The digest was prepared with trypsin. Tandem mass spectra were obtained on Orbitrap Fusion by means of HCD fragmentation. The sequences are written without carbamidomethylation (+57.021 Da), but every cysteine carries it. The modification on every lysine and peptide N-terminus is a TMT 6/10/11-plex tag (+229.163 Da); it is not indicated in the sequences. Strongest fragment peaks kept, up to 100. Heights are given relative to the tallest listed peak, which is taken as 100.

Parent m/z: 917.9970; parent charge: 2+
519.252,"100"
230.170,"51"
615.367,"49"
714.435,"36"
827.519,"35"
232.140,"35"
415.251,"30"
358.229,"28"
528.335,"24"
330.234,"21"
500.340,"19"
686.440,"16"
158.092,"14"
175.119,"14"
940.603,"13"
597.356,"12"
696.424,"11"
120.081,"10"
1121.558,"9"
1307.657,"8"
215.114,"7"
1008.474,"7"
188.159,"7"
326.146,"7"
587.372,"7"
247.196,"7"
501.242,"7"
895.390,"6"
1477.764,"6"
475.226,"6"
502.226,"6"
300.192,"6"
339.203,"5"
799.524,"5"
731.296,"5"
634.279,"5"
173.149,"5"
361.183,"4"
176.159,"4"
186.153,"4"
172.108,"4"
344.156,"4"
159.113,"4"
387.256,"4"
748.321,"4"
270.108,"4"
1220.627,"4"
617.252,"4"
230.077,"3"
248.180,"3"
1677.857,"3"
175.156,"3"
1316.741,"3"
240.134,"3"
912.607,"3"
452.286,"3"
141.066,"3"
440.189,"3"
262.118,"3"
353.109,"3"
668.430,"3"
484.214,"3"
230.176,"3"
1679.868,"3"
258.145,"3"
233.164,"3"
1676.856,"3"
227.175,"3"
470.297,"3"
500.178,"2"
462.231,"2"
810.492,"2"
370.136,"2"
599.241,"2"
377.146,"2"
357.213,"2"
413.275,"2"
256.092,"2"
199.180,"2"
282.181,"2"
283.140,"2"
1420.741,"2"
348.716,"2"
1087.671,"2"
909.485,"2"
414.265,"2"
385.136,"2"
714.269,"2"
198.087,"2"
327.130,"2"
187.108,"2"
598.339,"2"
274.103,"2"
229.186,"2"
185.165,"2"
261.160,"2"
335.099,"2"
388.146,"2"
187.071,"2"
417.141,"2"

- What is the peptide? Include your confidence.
  QGLSVLLFNDGTEGR
Probability correct: 99%
Next best: none

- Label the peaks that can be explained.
  120.081 (Imm-F) | 158.092 (y1-NH3) | 159.113 (int SV-CO) | 175.119 (y1) | 187.071 (int EG) | 187.108 (int SV) | 199.180 (int LL-CO) | 215.114 (y2-NH3) | 227.175 (int LL) | 230.077 (int ND) | 230.170 (cleaved tag) | 232.140 (y2) | 233.164 (int LF-CO) | 240.134 (int GLS-H2O) | 256.092 (int DGT-H2O) | 258.145 (int GLS) | 261.160 (int LF) | 262.118 (int FN) | 274.103 (int DGT) | 282.181 (int LSV-H2O) | 300.192 (int LSV) | 330.234 (a1) | 344.156 (y3-NH3) | 357.213 (int GLSV) | 358.229 (b1) | 361.183 (y3) | 377.146 (int FND) | 387.256 (a2) | 388.146 (int NDGT) | 413.275 (int LSVL) | 415.251 (b2) | 462.231 (y4) | 500.340 (a3) | 501.242 (y5-H2O) | 502.226 (y5-NH3) | 519.252 (y5) | 528.335 (b3) | 587.372 (a4) | 597.356 (b4-H2O) | 598.339 (b4-NH3) | 615.367 (b4) | 617.252 (y6-NH3) | 634.279 (y6) | 686.440 (a5) | 696.424 (b5-H2O) | 714.435 (b5) | 731.296 (y7-NH3) | 748.321 (y7) | 799.524 (a6) | 810.492 (b6-NH3) | 827.519 (b6) | 895.390 (y8) | 909.485 (parent-NH3++) | 912.607 (a7) | 940.603 (b7) | 1008.474 (y9) | 1087.671 (b8) | 1121.558 (y10) | 1220.627 (y11) | 1307.657 (y12) | 1316.741 (b10) | 1420.741 (y13) | 1477.764 (y14)

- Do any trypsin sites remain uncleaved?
  None.

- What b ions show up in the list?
  b1, b2, b3, b4, b5, b6, b7, b8 and b10.